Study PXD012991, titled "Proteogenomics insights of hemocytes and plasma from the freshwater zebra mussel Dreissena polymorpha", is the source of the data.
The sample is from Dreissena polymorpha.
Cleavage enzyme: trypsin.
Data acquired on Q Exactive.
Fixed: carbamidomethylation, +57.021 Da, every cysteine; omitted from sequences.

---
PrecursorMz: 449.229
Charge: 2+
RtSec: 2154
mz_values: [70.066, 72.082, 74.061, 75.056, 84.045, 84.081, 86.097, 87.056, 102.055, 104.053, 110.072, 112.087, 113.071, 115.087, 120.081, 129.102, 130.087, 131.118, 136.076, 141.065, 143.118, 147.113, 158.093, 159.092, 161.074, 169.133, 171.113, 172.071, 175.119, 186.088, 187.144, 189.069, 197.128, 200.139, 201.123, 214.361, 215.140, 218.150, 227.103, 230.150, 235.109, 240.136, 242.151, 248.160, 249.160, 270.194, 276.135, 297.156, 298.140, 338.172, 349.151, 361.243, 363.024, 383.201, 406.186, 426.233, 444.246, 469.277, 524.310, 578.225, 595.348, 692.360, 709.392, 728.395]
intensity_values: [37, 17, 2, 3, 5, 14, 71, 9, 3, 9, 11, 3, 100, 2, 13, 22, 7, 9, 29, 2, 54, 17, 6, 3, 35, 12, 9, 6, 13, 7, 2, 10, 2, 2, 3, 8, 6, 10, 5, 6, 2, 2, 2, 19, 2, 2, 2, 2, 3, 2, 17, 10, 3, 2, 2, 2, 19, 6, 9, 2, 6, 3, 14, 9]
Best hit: GMNAYLTK
P(correct): 0.99
Not ruled out: nothing close
Molecular formula: C39H64N10O12S
Monoisotopic mass: 896.4426 Da
Explained intensity: 43%
Cleavages seen: 6 of 7
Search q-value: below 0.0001
Taxon: Dreissena polymorpha
Precursor neutral mass: 896.443 Da
Order not shown by the fragments: G1-M2
Fragment matches: 74.06 (T immonium), 84.08 (K-NH3 immonium), 86.10 (L/I immonium), 87.06 (N immonium), 104.05 (M immonium), 129.10 (y1-H2O), 130.09 (y1-NH3), 136.08 (Y immonium), 147.11 (y1), 161.07 (a2), 189.07 (b2), 230.15 (y2-H2O), 248.16 (y2), 349.15 (int NAY), 361.24 (y3), 524.31 (y4), 595.35 (y5), 692.36 (y6-NH3), 709.39 (y6)